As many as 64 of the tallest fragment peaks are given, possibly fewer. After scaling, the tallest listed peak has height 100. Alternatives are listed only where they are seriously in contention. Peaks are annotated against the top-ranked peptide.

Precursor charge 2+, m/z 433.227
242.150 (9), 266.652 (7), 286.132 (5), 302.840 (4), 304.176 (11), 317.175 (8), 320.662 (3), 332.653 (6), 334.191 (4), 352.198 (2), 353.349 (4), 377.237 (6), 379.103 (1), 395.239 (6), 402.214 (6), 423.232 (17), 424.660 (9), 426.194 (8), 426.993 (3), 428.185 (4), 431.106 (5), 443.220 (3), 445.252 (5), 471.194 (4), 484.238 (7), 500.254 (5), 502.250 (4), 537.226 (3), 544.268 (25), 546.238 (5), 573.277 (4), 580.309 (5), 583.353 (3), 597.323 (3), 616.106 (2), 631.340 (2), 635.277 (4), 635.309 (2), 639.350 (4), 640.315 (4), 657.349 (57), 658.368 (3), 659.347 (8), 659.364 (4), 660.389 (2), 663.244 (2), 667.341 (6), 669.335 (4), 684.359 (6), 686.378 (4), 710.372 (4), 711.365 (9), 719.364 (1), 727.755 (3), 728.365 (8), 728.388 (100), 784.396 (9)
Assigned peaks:
443.220: y3 +HMR
544.268: y4 +T
657.349: y5 +L
728.388: y6 +A
423.232: b4
426.194: y3-NH3
639.350: y5-H2O
640.315: y5-NH3
320.662: y5-NH3++
710.372: y6-H2O
711.365: y6-NH3
304.176: b3-H2O
395.239: a4
352.198: LTH internal
Likeliest peptide: HALTHMR
Posterior probability: 98%
Competing matches: none
Mods: none; Formula: C36H60N14O9S; Explained intensity: 56%; Bonds covered: 4 of 6; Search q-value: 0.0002; Observed mass: 864.439 Da

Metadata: The sample under study is from Caulobacter vibrioides NA1000. Experimental condition: strain: NA1000; medium: PYE. Protein digestion was performed with trypsin. Instrument = timsTOF Pro.